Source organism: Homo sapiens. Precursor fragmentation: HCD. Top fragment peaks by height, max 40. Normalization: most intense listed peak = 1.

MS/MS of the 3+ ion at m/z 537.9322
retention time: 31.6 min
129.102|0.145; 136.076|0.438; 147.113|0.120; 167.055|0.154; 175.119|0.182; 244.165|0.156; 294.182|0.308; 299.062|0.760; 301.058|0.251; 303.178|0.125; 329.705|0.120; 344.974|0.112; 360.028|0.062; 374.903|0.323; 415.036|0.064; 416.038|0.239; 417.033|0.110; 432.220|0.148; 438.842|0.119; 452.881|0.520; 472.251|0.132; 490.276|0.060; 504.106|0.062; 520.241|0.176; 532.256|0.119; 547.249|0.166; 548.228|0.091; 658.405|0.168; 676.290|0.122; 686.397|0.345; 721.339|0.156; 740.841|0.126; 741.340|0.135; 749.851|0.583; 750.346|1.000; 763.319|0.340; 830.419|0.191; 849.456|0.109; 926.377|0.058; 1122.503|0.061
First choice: LGYRPVYSEDEQR, 0.99
Formula: C70H106N20O24; Calculated mass: 1610.7689 Da; Mass error: +3.6 ppm; Protein match: Carbohydrate sulfotransferase 6 (CHST6, Q9GZX3); Position in protein: 356-368; Organism: Homo sapiens; Observed mass: 1610.775 Da; Residues the ladder does not order: Y3-R4, P5-V6
Annotation: imm(Y) 136.076; y1 175.119; y2 303.178; y3 432.220; b4 490.276; precursor-NH3^3 532.256; y4 547.249; a6 658.405; y5 676.290; b6 686.397; y11^2 721.339; y12-H2O^2 740.841; y12-NH3^2 741.340; y12^2 749.851; y12^2 M+1 750.346; y6 763.319; b7 849.456; y7 926.377; y9 1122.503